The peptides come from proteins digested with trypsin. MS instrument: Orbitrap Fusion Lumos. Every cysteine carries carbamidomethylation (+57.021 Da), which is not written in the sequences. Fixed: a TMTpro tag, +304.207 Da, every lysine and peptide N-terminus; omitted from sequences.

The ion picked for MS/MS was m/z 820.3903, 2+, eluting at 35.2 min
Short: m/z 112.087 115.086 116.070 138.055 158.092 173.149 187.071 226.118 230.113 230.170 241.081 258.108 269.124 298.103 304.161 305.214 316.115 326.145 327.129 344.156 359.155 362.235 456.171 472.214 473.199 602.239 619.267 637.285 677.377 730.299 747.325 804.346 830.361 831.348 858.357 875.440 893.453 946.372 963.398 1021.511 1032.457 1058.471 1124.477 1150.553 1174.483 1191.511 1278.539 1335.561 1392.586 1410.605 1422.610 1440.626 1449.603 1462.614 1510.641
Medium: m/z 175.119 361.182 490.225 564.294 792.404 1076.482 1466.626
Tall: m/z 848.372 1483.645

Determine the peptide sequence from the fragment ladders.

At charge 2+, a precursor m/z of 820.3903 gives a neutral mass of 1638.766 Da.

Take water plus a proton (19.018) as the start and read the y series from the C-terminus:
y1 175.119: +156.101 = R
y2 304.161: +129.042 = E
y3 361.182: +57.021 = G
y4 490.225: +129.043 = E
y5 619.267: +129.042 = E
y6 747.325: +128.058 = Q
y7 848.372: +101.047 = T
y8 963.398: +115.026 = D
y9 1076.482: +113.084 = L/I
y10 1191.511: +115.029 = D
y11 1278.539: +87.028 = S
Last y ion to whole peptide (MH+): 361.23 = G with the terminal +304.21

b ladder as read from the N-terminus, with a proton (1.007) as the base:
b1 362.235: +361.228 = G with the terminal +304.21
b3 564.294: +202.059 = a gap consistent with A + M, or D + S
b4 677.377: +113.083 = L/I
b5 792.404: +115.027 = D
b6 893.453: +101.049 = T
b7 1021.511: +128.058 = Q
b8 1150.553: +129.042 = E

Sequence matched: GSDLDTQEEGER (theoretical mass 1638.766 Da). These steps cannot tell L from I.

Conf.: 0.99
Fragment matches:
- 112.087: imm R-NH3
- 158.092: y1-NH3
- 175.119: y1
- 187.071: int(EG)
- 230.113: int(TQ)
- 258.108: int(QE)
- 298.103: int(EEG-H2O)
- 304.161: y2
- 305.214: cleaved tag
- 316.115: int(EEG)
- 344.156: y3-NH3
- 359.155: int(TQE)
- 361.182: y3
- 362.235: b1
- 472.214: y4-H2O
- 473.199: y4-NH3
- 490.225: y4
- 564.294: b3
- 602.239: y5-NH3
- 619.267: y5
- 677.377: b4
- 730.299: y6-NH3
- 747.325: y6
- 792.404: b5
- 830.361: y7-H2O
- 831.348: y7-NH3
- 848.372: y7
- 875.440: b6-H2O
- 893.453: b6
- 946.372: y8-NH3
- 963.398: y8
- 1021.511: b7
- 1058.471: y9-H2O
- 1076.482: y9
- 1150.553: b8
- 1174.483: y10-NH3
- 1191.511: y10
- 1278.539: y11